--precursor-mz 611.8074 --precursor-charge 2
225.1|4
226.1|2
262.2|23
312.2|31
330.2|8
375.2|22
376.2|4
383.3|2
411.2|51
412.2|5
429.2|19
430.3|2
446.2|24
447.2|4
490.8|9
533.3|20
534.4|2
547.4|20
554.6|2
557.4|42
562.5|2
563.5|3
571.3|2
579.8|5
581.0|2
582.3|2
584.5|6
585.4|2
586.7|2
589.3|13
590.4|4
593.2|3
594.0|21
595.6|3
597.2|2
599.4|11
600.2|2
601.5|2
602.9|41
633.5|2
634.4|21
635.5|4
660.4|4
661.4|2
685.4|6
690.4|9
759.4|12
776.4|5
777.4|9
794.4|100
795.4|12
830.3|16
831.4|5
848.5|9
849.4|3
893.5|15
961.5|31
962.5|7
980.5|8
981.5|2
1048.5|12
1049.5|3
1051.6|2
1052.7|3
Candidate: [Acetyl]-SLSVC[Carbamidomethyl]TSALSR (confidence 99%)
Theoretical neutral mass: 1221.6023 Da | Precursor mass error: -1.7 ppm | Share of listed intensity explained: 79% | Bond coverage: 10 of 10 | Protein: Keratin, type I cytoskeletal 12 (Krt12, Q64291) | Neutral mass: 1221.600 Da | Order not fixed by the main ion series: none
Ions assigned: 225.1 -> b2-H2O | 262.2 -> y2 | 312.2 -> b3-H2O | 330.2 -> b3 | 375.2 -> y3 | 376.2 -> y3 isotope | 411.2 -> b4-H2O | 429.2 -> b4 | 430.3 -> b4 isotope | 446.2 -> y4 | 490.8 -> y9++ | 533.3 -> y5 | 534.4 -> y5 isotope | 547.4 -> y10++ | 571.3 -> b5-H2O | 589.3 -> b5 | 590.4 -> b5 isotope | 602.9 -> parent-H2O++ | 634.4 -> y6 | 635.5 -> y6 isotope | 690.4 -> b6 | 759.4 -> b7-H2O | 776.4 -> y7-H2O | 777.4 -> b7 | 794.4 -> y7 | 795.4 -> y7 isotope | 830.3 -> b8-H2O | 831.4 -> b8-H2O isotope | 848.5 -> b8 | 849.4 -> b8 isotope | 893.5 -> y8 | 961.5 -> b9 | 980.5 -> y9 | 981.5 -> y9 isotope | 1048.5 -> b10 | 1049.5 -> b10 isotope

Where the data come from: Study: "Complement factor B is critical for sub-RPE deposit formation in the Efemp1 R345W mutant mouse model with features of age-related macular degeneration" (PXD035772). Sample organism: Mus musculus. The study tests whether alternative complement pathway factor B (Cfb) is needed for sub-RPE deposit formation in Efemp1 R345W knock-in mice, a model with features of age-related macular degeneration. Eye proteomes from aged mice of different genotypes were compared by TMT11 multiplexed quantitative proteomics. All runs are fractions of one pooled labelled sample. Cleavage enzyme: trypsin. Instrument: Orbitrap Fusion Lumos (fragmentation by CID). Fragment m/z values are accurate only to about 0.5.